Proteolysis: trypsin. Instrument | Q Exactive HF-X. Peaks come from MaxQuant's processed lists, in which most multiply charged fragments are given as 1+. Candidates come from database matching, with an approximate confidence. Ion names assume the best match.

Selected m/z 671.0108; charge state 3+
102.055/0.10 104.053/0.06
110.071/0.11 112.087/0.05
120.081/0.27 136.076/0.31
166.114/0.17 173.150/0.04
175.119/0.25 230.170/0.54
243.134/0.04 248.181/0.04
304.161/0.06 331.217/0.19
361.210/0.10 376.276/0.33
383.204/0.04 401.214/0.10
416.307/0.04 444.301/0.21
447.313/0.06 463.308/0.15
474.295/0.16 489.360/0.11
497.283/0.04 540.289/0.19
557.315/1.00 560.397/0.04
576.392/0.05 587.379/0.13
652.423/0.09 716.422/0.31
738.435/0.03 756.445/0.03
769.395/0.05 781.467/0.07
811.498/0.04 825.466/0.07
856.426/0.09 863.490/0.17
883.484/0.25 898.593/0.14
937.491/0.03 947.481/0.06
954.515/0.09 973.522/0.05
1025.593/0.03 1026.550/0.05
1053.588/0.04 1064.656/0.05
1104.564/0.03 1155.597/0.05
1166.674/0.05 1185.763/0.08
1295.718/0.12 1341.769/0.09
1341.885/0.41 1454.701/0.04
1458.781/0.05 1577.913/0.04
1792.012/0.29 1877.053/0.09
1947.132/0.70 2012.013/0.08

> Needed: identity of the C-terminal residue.
Arginine (R).

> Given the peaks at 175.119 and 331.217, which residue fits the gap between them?
The residue mass of arginine (R) is 156.101, which matches the gap of 156.098.

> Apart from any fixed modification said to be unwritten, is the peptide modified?
Yes, the peptide carries a TMT 6/10/11-plex tag on the N-terminus.

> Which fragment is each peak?
175.119 = y1 +R | 331.217 = y2 +R | 166.114 = y2++ | 557.315 = y4 +PE | 769.395 = y6 +PD | 856.426 = y7 +S | 361.210 = b1 +[+229.1629]-M | 474.295 = b2 +L | 587.379 = b3 +I | 716.422 = b4 +E | 863.490 = b5 +F | 1026.550 = b6 +Y | 1155.597 = b7 +E | 1454.701 = b10 +SPD | 540.289 = y4-NH3 | 243.134 = IE internal | 383.204 = PER internal | 102.055 = immonium E | 104.053 = immonium M | 112.087 = immonium R-NH3 | 120.081 = immonium F | 136.076 = immonium Y | 230.170 = tag ion

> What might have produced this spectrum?
[+229.1629]-MLIEFYESPDPERR [0.99]

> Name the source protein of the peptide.
1-acyl-sn-glycerol-3-phosphate acyltransferase epsilon (AGPAT5, Q9NUQ2), residues 291 to 304.